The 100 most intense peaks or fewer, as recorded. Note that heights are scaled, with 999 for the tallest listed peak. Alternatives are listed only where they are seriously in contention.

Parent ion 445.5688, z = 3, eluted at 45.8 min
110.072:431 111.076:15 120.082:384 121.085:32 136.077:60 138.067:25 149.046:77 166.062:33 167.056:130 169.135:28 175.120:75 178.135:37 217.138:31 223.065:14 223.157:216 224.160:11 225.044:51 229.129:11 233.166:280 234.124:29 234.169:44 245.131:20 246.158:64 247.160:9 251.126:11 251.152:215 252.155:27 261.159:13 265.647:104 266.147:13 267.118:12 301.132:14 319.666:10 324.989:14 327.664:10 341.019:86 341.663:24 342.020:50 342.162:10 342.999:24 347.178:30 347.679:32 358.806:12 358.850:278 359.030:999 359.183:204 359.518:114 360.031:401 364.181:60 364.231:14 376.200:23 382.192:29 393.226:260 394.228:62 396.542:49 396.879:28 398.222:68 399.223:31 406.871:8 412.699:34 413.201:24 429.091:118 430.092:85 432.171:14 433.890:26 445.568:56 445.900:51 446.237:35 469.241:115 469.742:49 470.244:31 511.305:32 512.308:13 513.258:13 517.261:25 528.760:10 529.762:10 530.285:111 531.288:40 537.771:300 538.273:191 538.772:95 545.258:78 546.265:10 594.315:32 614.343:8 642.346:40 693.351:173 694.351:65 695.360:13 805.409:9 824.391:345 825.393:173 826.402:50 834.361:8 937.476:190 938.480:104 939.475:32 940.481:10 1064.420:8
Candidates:
#1 FIHLMYHFAR (0.99)
Modifications: none
Formula: C65H91N17O12S
Theoretical neutral mass: 1333.6754 Da
Precursor error: +6.9 ppm
Explained intensity: 70%
Cleavages seen: 9 of 9
Protein: HAUS augmin-like complex subunit 6 (HAUS6, Q7Z4H7)
Position in protein: 124-133
Protein's organism: Homo sapiens
Annotation: {"110.072": "imm. H", "111.076": "imm. H M+1", "120.082": "imm. F", "121.085": "imm. F M+1", "136.077": "imm. Y", "175.120": "y1", "217.138": "int. LM-CO", "223.157": "int. IH-CO", "224.160": "int. IH-CO M+1", "229.129": "y2-NH3", "233.166": "a2", "234.169": "a2 M+1", "245.131": "int. LM", "246.158": "y2", "247.160": "y2 M+1", "251.152": "int. IH", "252.155": "int. IH M+1", "261.159": "b2", "265.647": "y4 2+", "266.147": "y4 2+ M+1", "301.132": "int. YH", "347.178": "y5 2+", "358.850": "y8 3+", "359.183": "y8 3+ M+1", "359.518": "y8 3+ M+2", "376.200": "y3-NH3", "382.192": "int. HLM", "393.226": "y3", "394.228": "y3 M+1", "396.542": "y9 3+", "396.879": "y9 3+ M+1", "398.222": "b3", "399.223": "b3 M+1", "412.699": "y6 2+", "413.201": "y6 2+ M+1", "432.171": "int. MYH", "445.568": "p 3+", "445.900": "p 3+ M+1", "446.237": "p 3+ M+2", "469.241": "y7 2+", "469.742": "y7 2+ M+1", "470.244": "y7 2+ M+2", "511.305": "b4", "512.308": "b4 M+1", "513.258": "y4-NH3", "530.285": "y4", "531.288": "y4 M+1", "537.771": "y8 2+", "538.273": "y8 2+ M+1", "538.772": "y8 2+ M+2", "545.258": "int. HLMY", "546.265": "int. HLMY M+1", "594.315": "y9 2+", "642.346": "b5", "693.351": "y5", "694.351": "y5 M+1", "695.360": "y5 M+2", "805.409": "b6", "824.391": "y6", "825.393": "y6 M+1", "826.402": "y6 M+2", "937.476": "y7", "938.480": "y7 M+1", "939.475": "y7 M+2", "940.481": "y7 M+3"}

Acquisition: Taxon: Homo sapiens. Peptides were produced with trypsin as the protease. Spectra were acquired by HCD fragmentation.